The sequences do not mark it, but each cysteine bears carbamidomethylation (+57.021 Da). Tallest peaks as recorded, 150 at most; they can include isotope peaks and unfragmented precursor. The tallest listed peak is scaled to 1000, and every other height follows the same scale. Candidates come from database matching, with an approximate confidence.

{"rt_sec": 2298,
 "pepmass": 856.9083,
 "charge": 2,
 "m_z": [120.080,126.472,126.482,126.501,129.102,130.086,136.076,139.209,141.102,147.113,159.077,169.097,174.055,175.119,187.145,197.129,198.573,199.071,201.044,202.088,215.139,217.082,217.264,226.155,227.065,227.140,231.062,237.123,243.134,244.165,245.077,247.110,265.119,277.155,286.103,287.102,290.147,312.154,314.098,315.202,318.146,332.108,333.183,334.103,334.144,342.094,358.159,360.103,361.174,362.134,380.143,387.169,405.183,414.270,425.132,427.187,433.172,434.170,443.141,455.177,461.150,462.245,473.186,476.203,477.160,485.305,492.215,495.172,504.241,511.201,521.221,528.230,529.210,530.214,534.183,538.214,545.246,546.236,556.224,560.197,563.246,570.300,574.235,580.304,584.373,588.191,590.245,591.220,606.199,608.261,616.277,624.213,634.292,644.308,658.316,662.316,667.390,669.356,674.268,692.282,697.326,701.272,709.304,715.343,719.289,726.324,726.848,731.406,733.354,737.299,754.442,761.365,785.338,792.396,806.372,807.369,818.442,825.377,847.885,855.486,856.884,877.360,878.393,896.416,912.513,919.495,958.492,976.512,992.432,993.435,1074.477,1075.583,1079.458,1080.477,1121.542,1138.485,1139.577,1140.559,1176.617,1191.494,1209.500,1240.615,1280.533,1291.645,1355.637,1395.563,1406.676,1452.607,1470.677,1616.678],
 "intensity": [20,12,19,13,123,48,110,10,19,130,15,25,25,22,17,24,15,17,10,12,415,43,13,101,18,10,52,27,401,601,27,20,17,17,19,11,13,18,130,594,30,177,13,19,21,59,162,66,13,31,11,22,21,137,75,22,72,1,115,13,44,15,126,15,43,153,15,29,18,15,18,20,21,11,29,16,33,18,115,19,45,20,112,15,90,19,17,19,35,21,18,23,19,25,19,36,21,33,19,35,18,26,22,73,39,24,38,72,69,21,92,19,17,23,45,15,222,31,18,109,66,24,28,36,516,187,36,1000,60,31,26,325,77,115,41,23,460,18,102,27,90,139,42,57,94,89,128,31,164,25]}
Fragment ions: 147.113: y1, 244.165: y2, 315.202: y3, 414.270: y4, 485.305: y5, 584.373: y6, 731.406: y7, 818.442: y8, 919.495: y9, 976.512: y10, 1139.577: y11, 1240.615: y12, 1355.637: y13, 1470.677: y14, 243.134: b2, 358.159: b3, 473.186: b4, 574.235: b5, 737.299: b6, 129.102: y1-H2O, 130.086: y1-NH3, 226.155: y2-H2O, 227.140: y2-NH3, 754.442: y8-CH4SO, 912.513: y10-CH4SO, 958.492: y10-H2O, 1075.583: y11-CH4SO, 1176.617: y12-CH4SO, 1291.645: y13-CH4SO, 1406.676: y14-CH4SO, 455.177: b4-H2O, 556.224: b5-H2O, 719.289: b6-H2O, 877.360: b8-H2O, 215.139: a2, 546.236: a5, 709.304: a6, 141.102: int(AP-CO), 159.077: int(GT), 169.097: int(AP), 199.071: int(DT-H2O), 217.082: int(DT), 227.065: int(ED-H2O), 231.062: int(DD), 237.123: int(TY-CO), 245.077: int(ED), 247.110: int(M[Oxidation]V), 265.119: int(TY), 314.098: int(DDT-H2O), 318.146: int(M[Oxidation]VA), 332.108: int(DDT), 334.144: int(SM[Oxidation]V), 342.094: int(EDD-H2O), 360.103: int(EDD), 362.134: int(DTY-H2O), 380.143: int(DTY), 405.183: int(SM[Oxidation]VA), 461.150: int(EDDT), 495.172: int(DDTY), 136.076: imm(Y)
Leading candidate: LEDDTYGTSM[Oxidation]VAVAPK
Certainty: almost certain, 99%
Next best: none in contention
PTMs: oxidation on M10; Calculated mass: 1711.7975 Da; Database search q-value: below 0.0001; Taxon: Sordaria macrospora; Measured neutral mass: 1711.802 Da; Residues whose order the peaks leave open: L1-E2

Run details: The analysed material came from Sordaria macrospora. Experimental condition: strain: R19027 (wild type); genotype: wild type; genome: PRJNA391581; material: mycelium; time: 7 days; medium: BMM liquid medium; method: trypsin digestion, pH 8. For digestion, trypsin was used.